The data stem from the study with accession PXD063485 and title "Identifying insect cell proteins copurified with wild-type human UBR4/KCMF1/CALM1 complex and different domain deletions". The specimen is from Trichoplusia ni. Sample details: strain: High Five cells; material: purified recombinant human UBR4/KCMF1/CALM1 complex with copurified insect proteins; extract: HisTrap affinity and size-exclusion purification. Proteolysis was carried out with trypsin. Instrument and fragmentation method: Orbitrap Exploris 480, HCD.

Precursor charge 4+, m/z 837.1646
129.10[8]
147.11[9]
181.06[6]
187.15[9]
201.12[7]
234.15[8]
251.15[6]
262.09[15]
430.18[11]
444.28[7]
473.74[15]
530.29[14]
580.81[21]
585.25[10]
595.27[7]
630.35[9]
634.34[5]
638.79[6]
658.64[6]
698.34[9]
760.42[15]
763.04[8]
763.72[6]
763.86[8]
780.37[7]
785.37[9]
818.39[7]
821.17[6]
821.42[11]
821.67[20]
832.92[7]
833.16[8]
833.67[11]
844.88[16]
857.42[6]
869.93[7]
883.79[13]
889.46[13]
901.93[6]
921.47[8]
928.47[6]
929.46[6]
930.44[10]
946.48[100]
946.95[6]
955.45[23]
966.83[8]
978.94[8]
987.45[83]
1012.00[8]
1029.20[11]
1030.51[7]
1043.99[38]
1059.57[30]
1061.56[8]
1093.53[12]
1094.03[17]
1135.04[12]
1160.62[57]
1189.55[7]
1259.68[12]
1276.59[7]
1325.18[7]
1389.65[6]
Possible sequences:
1. NM(ox)SVHLSPC(cam)FRDVELGDIVTIGEC(cam)RPLSK | near certain
Modifications: oxidation on M2, carbamidomethylation on C9 and carbamidomethylation on C24
Matched intensity: 75%
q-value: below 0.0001
Organism: Trichoplusia ni
Precursor neutral mass: 3344.629 Da
Order not shown by the fragments: N1-M2, S3-V4, P8-V13, L15-D17, C24-R25, P26-L27
Interpreted peaks:
129.10[8] y1-H2O
147.11[9] y1
181.06[6] ?
187.15[9] ?
201.12[7] internal-LS
234.15[8] y2
251.15[6] internal-HL
262.09[15] b2
430.18[11] b4-H2O
444.28[7] y4
473.74[15] y8(2+)
530.29[14] y9(2+)
580.81[21] y10(2+)
585.25[10] b5
595.27[7] ?
630.35[9] y11(2+)
634.34[5] b6-CH4SO
638.79[6] ?
658.64[6] b17(3+)
698.34[9] b6
760.42[15] y6
763.04[8] b20(3+)
763.72[6] ?
763.86[8] ?
780.37[7] b13(2+)
785.37[9] b7
818.39[7] ?
821.17[6] precursor-CH4SO(4+)
821.42[11] precursor-CH4SO(4+) 13C
821.67[20] precursor-CH4SO(4+) 13C2
832.92[7] ?
833.16[8] ?
833.67[11] ?
844.88[16] b14(2+)
857.42[6] ?
869.93[7] ?
883.79[13] ?
889.46[13] y7
901.93[6] ?
921.47[8] ?
928.47[6] y8-H2O
929.46[6] y8-NH3
930.44[10] ?
946.48[100] y8
946.95[6] ?
955.45[23] ?
966.83[8] y25(3+)
978.94[8] b17-NH3(2+)
987.45[83] b17(2+)
1012.00[8] ?
1029.20[11] ?
1030.51[7] ?
1043.99[38] b18(2+)
1059.57[30] y9
1061.56[8] ?
1093.53[12] b19(2+)
1094.03[17] b19(2+) 13C
1135.04[12] b20-H2O(2+)
1160.62[57] y10
1189.55[7] ?
1259.68[12] y11
1276.59[7] ?
1325.18[7] ?
1389.65[6] ?